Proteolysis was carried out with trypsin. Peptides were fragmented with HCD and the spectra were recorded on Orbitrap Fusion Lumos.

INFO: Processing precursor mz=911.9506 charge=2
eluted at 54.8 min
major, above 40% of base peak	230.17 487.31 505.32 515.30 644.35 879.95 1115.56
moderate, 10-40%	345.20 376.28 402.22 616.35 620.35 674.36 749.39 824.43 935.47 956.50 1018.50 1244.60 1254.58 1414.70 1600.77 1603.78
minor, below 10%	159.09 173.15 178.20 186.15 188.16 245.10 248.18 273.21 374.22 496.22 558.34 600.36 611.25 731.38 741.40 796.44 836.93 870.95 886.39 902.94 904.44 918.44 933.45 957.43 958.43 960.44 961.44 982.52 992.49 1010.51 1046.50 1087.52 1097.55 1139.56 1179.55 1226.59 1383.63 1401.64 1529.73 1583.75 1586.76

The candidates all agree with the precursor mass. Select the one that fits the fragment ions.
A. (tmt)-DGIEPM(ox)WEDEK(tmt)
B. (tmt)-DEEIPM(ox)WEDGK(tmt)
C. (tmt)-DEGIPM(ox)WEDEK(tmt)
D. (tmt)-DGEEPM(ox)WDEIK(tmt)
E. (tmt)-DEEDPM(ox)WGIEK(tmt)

A, that is, (tmt)-DGIEPM(ox)WEDEK(tmt). Number of matched b and y ions: 11 for A, 3 for B, 9 for C, 3 for D and 3 for E.

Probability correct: 99%
Peak labels: 159.09 imm(W), 230.17 tag ion, 245.10 internal PM(ox), 345.20 b1, 374.22 a2, 376.28 y1, 402.22 b2, 487.31 a3, 505.32 y2, 515.30 b3, 616.35 a4, 620.35 y3, 644.35 b4, 731.38 y4-18, 741.40 b5, 749.39 y4, 824.43 b6-64, 879.95 precursor-64^2, 902.94 precursor-18^2, 918.44 y5-17, 935.47 y5, 1010.51 b7-64, 1018.50 y6-64, 1115.56 y7-64, 1139.56 b8-64, 1179.55 y7, 1244.60 y8-64, 1254.58 b9-64, 1383.63 b10-64, 1414.70 y10-64